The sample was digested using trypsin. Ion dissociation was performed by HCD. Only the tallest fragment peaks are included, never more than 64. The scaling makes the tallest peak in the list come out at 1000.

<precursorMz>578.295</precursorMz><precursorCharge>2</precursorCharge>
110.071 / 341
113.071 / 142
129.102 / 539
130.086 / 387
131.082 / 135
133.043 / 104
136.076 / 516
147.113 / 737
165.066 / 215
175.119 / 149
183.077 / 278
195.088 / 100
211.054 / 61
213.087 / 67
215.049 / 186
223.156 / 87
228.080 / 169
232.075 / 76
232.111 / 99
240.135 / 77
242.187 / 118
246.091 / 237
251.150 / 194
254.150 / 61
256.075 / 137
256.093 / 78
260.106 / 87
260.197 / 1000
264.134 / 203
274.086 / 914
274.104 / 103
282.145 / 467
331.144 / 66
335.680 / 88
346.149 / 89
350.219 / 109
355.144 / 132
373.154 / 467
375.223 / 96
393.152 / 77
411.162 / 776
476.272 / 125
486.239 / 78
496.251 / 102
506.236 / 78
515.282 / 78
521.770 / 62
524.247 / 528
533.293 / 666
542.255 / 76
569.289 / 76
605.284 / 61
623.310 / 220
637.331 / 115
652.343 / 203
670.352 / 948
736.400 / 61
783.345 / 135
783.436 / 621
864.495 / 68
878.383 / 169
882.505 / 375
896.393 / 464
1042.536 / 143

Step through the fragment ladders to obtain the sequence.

At charge 2+, a precursor m/z of 578.295 gives a neutral mass of 1154.575 Da.

Reading from the C-terminal end, the y series starts at water plus a proton (19.018):
y1 147.113: +128.095 = K
y2 260.197: +113.084 = L/I
y3 375.223: +115.026 = D
y4 476.272: +101.049 = T
y5 533.293: +57.021 = G
y6 670.352: +137.059 = H
y7 783.436: +113.084 = L/I
y8 882.505: +99.069 = V
y9 1042.536: +160.031 = C(+57.02)
Going from the last y ion to the whole peptide (MH+): 113.05 = A with the terminal +42.01

b-ion ladder, read starting at the N-terminus, from a single proton (1.007):
b ion 274.086: +273.079 = an unresolved gap
b ion 373.154: +99.068 = V
b ion 486.239: +113.085 = L/I
b ion 896.393: +410.154 = an unresolved gap
The last b ion falls 241.18 short of MH+ minus water, which corresponds to a gap, perhaps K + L/I

Match = [Acetyl]-AC[Carbamidomethyl]VIHGTDLK, mass (calc.) = 1154.575 Da. The ladders do not distinguish L from I.

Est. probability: 99%
Ions assigned: 260.197 = y2 | 670.352 = y6 | 274.086 = b2 | 411.162 = internal-HGTD | 147.113 = y1 | 533.293 = y5 | 783.436 = y7 | 129.102 = y1-18 | 373.154 = b3 | 896.393 = b8 | 130.086 = y1-17 | 882.505 = y8 | 110.071 = imm. H | 246.091 = a2 | 652.343 = y6-18 | 251.150 = internal-IH | 878.383 = b8-18 | 1042.536 = y9 | 256.075 = b2-18 | 355.144 = b3-18 | 476.272 = y4 | 242.187 = y2-18 | 350.219 = internal-VIH | 133.043 = imm. C(cam) | 274.104 = internal-GTD | 195.088 = internal-HG | 232.111 = internal-C[Carbamidomethyl]V-28 | 375.223 = y3 | 335.680 = y6(2+) | 260.106 = internal-C[Carbamidomethyl]V | 223.156 = internal-IH-28 | 486.239 = b4 | 256.093 = internal-GTD-18 | 515.282 = y5-18 | 569.289 = prec-18(2+) | 864.495 = y8-18 | 521.770 = y9(2+) | 605.284 = b5-18